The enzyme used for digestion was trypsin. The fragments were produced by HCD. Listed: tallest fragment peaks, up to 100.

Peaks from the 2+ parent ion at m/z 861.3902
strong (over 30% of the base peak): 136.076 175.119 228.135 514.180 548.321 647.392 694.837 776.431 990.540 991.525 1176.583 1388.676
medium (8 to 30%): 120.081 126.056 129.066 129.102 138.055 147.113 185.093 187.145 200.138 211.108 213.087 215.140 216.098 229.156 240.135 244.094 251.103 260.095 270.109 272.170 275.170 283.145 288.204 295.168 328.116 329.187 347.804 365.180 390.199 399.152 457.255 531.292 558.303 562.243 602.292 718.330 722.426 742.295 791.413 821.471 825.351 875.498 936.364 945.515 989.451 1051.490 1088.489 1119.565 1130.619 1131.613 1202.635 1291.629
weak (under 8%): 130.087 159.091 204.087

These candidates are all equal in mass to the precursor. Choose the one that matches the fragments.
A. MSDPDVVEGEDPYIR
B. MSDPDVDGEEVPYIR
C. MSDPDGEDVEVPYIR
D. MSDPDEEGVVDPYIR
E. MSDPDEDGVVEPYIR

C, MSDPDGEDVEVPYIR. Totals of matched b and y ions: 7 for A, 9 for B, 12 for C, 7 for D and 9 for E.

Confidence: very high
Peaks accounted for: 136.076 = immonium Y, 175.119 = y1, 270.109 = int(PDG), 288.204 = y2, 328.116 = int(DPD), 399.152 = int(PDGE), 514.180 = int(PDGED), 531.292 = y4-NH3, 548.321 = y4, 647.392 = y5, 694.837 = y12 2+, 776.431 = y6, 875.498 = y7, 990.540 = y8, 1119.565 = y9, 1176.583 = y10, 1291.629 = y11, 1388.676 = y12